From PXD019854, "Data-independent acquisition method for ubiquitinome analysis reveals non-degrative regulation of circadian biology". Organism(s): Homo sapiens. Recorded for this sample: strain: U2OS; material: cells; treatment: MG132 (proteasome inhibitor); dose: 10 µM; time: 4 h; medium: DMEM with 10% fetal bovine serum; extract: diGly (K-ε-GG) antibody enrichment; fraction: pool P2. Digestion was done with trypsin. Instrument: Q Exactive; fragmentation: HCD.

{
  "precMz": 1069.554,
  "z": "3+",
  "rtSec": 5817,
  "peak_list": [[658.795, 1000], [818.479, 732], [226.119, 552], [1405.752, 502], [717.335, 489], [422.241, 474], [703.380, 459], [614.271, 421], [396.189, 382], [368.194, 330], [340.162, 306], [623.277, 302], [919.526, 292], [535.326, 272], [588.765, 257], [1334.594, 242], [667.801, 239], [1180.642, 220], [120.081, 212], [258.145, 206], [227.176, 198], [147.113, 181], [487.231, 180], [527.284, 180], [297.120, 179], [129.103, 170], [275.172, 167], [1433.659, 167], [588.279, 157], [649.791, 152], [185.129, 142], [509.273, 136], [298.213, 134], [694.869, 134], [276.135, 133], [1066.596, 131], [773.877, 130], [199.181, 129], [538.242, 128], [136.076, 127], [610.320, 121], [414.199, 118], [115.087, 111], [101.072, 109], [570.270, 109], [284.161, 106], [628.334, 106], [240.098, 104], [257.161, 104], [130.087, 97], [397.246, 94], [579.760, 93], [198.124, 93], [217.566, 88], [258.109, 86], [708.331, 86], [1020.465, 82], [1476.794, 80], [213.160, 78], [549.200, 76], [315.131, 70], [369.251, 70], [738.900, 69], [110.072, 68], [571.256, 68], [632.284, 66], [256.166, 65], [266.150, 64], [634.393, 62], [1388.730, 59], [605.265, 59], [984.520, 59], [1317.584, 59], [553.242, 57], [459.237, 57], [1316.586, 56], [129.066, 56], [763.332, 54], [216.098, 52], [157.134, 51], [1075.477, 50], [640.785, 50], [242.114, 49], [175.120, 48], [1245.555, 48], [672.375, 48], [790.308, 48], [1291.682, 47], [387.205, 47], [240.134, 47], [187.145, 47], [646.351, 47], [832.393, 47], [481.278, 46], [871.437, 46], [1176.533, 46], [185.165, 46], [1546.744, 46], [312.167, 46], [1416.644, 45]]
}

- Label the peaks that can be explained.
  y1 +K (147.113), y2 +Q (275.172), y3 +F (422.241), y4 +I (535.326), y5 +V (634.393), y7 +PS (818.479), y8 +T (919.526), y9 +F (1066.596), y10 +N (1180.642), y12 +PQ (1405.752), y12++ (703.380), y13 +A (1476.794), y13++ (738.900), b2 +EQ (258.109), b3 +G (315.131), b4 +V (414.199), b5 +L (527.284), b6 +T (628.334), b8 +GM[Oxidation] (832.393), b10 +NE (1075.477), b11 +T (1176.533), b13 +SA (1334.594), b14 +V (1433.659), b15 +I (1546.744), y1-H2O (129.103), y1-NH3 (130.087), y2-H2O (257.161), y2-NH3 (258.145), y11-NH3 (1291.682), y12-NH3 (1388.730), y12-NH3++ (694.869), b2-H2O (240.098), b3-H2O (297.120), b4-H2O (396.189), b5-H2O (509.273), b6-H2O (610.320), b12-H2O (1245.555), b13-H2O (1316.586), b14-NH3 (1416.644), int(IA-CO) (157.134), int(IA) (185.129), int(VL-CO) (185.165), int(PQ-CO) (198.124), int(II-CO) (199.181), int(VL) (213.160), int(PQ) (226.119), int(II) (227.176), int(AAP) (240.134), int(IAA) (256.166), int(PSV-H2O) (266.150), int(FQ) (276.135), int(PSV) (284.161), int(IIA) (298.213), int(PQN) (340.162), int(AAPQ) (368.194), int(IIAA) (369.251), int(PSVI) (397.246), int(PQNF) (487.231), int(PQNFT) (588.279), int(PSVIFQ) (672.375), imm(Q) (101.072), imm(F) (120.081), b13-H2O iso1 (1317.584)

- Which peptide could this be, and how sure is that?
  EQGVLTGM[Oxidation]NETSAVIIAAPQNFTPSVIFQK
Assignment confidence: near certain, 99%

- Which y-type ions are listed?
  y1, y2, y3, y4, y5, y7, y8, y9, y10, y12 and y13.

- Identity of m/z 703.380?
  m/z 703.380 is y12++: the last 12 residues (PQNFTPSVIFQK), charge 2+.

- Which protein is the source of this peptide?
  AP-3 complex subunit beta-1 (AP3B1, O00203), residues 996 to 1025.